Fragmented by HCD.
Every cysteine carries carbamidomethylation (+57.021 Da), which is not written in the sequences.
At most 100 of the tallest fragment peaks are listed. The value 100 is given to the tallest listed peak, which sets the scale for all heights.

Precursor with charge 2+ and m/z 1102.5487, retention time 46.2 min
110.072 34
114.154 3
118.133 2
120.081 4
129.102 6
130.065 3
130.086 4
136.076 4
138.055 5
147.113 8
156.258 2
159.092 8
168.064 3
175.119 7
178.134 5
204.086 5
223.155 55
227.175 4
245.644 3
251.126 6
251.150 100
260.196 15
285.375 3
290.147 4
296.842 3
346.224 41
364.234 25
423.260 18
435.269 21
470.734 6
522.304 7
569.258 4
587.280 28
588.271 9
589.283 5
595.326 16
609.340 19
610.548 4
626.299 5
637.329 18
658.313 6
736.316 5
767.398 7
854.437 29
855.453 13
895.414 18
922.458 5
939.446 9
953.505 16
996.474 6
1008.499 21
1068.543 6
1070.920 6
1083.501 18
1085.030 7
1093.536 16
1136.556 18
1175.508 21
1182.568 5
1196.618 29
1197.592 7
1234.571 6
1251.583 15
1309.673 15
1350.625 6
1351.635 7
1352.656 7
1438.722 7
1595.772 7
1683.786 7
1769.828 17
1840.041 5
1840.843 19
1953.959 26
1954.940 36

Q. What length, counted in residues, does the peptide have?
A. Its length is 19 residues.

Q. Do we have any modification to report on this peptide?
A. Negative.

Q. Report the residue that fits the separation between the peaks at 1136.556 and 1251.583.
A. The residue mass of aspartate (D) is 115.027, which matches the gap of 115.027.

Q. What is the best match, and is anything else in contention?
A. {"HLLASDEEIQDVSGTWYLK": "99%"}

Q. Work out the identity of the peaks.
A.
ion	m/z
y1	147.113
y2	260.196
y3	423.260
y4	609.340
y7	854.437
y8	953.505
y9	1068.543
y11	1309.673
y12	1438.722
y15	1769.828
y16	1840.843
y17	1953.959
b2	251.150
b3	364.234
b4	435.269
b5	522.304
b6	637.329
b8	895.414
b9	1008.499
b10	1136.556
b11	1251.583
b11^2+	626.299
b15	1595.772
y1-H2O	129.102
y1-NH3	130.086
b3-H2O	346.224
b11-NH3	1234.571
a2	223.155
parent-H2O^2+	1093.536
internal-LL	227.175
immonium H	110.072
immonium Y	136.076
immonium W	159.092

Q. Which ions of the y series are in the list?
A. y1, y2, y3, y4, y7, y8, y9, y11, y12, y15, y16 and y17.

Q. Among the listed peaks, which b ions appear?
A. b2, b3, b4, b5, b6, b8, b9, b10, b11 and b15.